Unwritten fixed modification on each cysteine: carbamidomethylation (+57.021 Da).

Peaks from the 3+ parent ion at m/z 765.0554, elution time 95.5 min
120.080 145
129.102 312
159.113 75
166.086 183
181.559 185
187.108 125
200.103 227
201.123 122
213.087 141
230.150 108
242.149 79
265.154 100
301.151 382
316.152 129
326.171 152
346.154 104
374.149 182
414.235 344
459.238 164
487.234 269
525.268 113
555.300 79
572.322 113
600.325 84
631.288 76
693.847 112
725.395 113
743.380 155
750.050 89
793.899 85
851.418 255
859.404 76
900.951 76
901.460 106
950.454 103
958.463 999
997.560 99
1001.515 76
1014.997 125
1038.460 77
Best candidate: KDCQVIDGRNVTVTDVDIVF, probability 99%
Modifications: only the fixed ones | Chemical formula: C98H161N27O34S | Matched intensity: 45% | Bond coverage: 10 of 19 | Protein match: Tubulin polymerization-promoting protein (TPPP, O94811) | Taxon: Homo sapiens | Specificity: one end was not made by the enzyme
Peaks accounted for: 120.08 is immonium F; 166.09 is y1; 265.15 is y2; 316.15 is b5++; 414.24 is internal NVTV; 631.29 is b5; 693.85 is b12++; 743.38 is b13++; 793.90 is b14++; 851.42 is b15++; 859.40 is b7; 900.95 is b16++; 901.46 is b16++ iso1; 958.46 is b17++; 1015.00 is b18++

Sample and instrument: Organism(s): Homo sapiens. Digestion enzyme: chymotrypsin. The peptide ions were fragmented by HCD; the mass spectrometer was Orbitrap Eclipse.